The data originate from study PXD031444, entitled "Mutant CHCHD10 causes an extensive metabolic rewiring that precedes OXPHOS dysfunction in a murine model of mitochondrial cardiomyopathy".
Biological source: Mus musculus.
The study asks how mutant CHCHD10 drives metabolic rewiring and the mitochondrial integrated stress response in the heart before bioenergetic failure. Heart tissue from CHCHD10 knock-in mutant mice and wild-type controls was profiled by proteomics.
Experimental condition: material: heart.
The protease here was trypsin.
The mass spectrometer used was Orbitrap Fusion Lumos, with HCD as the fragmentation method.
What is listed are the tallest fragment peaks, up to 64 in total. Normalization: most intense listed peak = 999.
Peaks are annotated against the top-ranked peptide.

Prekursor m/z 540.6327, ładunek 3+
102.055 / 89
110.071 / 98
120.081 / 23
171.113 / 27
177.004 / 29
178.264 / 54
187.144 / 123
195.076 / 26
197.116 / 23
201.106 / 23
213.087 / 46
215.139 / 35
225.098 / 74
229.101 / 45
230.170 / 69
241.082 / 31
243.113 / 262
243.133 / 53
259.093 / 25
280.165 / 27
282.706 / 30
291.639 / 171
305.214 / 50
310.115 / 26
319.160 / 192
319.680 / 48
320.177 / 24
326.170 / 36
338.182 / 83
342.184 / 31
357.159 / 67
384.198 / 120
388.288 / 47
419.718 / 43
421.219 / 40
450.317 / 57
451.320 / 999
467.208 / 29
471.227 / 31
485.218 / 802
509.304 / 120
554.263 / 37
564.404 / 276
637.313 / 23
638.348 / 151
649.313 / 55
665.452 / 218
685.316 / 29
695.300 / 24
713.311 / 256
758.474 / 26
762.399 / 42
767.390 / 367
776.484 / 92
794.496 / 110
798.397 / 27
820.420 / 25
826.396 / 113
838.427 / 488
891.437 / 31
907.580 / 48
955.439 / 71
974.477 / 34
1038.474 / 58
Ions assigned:
451.32  y(1)
564.40  y(2)
282.71  y(2)²⁺
665.45  y(3)
794.50  y(4)
907.58  y(5)
225.10  b(2)
338.18  b(3)
485.22  b(4)
243.11  b(4)²⁺
291.64  b(5)²⁺
713.31  b(6)
357.16  b(6)²⁺
826.40  b(7)
955.44  b(8)
776.48  y(4)-H2O
421.22  b(4)-CH4SO
467.21  b(4)-H2O
649.31  b(6)-CH4SO
695.30  b(6)-H2O
762.40  b(7)-CH4SO
891.44  b(8)-CH4SO
1038.47  b(9)-H2O
685.32  a(6)
798.40  a(7)
187.14  int. TL-CO
201.11  int. PM-CO
215.14  int. TL
229.10  int. PM
243.13  int. LE
342.18  int. PML
471.23  int. PMLE
102.06  immonium E
110.07  immonium H
305.21  cleaved tag
Suggested sequence: HSLM[Oxidation]PMLETLK[TMTpro]
Assignment confidence: high
Modified residues: oxidation on M4 and a TMTpro tag on K11; Chemical formula: C65[13C]7H123N15[15N]2O20S2; Explained intensity: 67%; Bonds covered: 9 of 10; From protein: Apolipoprotein A-I (Apoa1, Q00623); Residues: 237-247; Protein's organism: Mus musculus; Observed mass: 1618.876 Da